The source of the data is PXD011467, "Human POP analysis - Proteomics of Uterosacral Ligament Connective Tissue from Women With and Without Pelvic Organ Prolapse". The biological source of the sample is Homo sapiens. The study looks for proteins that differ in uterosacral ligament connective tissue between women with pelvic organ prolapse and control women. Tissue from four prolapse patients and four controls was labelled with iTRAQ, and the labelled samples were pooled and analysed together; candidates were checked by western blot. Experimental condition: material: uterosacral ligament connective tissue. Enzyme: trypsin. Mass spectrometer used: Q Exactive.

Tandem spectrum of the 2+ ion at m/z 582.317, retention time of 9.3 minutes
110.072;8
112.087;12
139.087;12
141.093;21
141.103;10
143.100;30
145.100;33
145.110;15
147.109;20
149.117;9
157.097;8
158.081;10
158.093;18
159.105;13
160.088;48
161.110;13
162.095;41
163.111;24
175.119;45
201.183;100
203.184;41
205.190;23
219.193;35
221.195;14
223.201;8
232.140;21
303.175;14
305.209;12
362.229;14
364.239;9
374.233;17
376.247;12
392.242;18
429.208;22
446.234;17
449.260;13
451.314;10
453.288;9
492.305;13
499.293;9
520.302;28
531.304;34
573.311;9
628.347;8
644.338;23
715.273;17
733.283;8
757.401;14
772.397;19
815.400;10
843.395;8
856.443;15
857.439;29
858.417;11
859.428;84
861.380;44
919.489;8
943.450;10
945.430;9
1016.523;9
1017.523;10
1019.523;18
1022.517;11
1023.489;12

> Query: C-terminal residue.
R = arginine.

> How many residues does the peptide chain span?
Residues: 9.

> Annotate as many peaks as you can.
112.087 is immonium R-NH3, 158.093 is y1-NH3, 175.119 is y1, 305.209 is intact tag, 392.242 is b1, 429.208 is y4-NH3, 446.234 is y4, 449.260 is b2, 492.305 is a3, 520.302 is b3, 573.311 is precursor-H2O++, 644.338 is y6, 772.397 is y8

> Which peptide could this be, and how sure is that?
[+304.2054]-SGAPTPSSR
Assignment confidence: near certain

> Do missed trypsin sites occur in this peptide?
No missed sites.

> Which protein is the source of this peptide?
Isoform 3 of Sorbin and SH3 domain-containing protein 2 (SORBS2, O94875-3), residues 265 to 273 (other genes whose proteins hold it: 2).

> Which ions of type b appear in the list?
b1, b2 and b3.